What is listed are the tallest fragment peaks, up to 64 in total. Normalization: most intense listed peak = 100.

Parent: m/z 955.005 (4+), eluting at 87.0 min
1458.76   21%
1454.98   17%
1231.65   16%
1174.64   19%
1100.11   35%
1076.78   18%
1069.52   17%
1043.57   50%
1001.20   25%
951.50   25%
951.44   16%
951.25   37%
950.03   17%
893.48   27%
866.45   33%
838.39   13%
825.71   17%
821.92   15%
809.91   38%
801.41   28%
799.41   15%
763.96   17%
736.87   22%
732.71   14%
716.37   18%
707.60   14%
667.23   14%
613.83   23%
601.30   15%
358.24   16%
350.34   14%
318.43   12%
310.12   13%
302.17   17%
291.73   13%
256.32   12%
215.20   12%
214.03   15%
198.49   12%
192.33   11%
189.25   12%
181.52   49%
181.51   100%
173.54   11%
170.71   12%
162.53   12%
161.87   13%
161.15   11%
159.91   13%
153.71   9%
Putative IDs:
1) KSYSHITPLAQMNFISTLVNIMEGVLKPENLSNK: 0.60
Neutral mass: 3815.991 Da
Peak annotations: int IST = 302.17 | b11^2+ = 613.83 | b6 = 716.37 | b7-H2O = 799.41 | y7 = 801.41 | b14^2+ = 809.91 | b15^2+ = 866.45 | y19^2+ = 1043.57 | y20^2+ = 1100.11 | y13 = 1458.76

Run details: Taxonomy: Chlamydomonas reinhardtii. Experimental condition: strain: CC-4422 (dhc1b-3, mt+); genotype: dhc1b-3 temperature-sensitive dynein-2 heavy chain mutant; material: cilia; treatment: 34 °C for 10 hours, in situ DSSO cross-linking; medium: Tris-acetate-phosphate (TAP); extract: DSSO cross-linked peptides, size exclusion chromatography fraction; fraction: SEC B2. Digested with trypsin. Measured on Orbitrap Eclipse.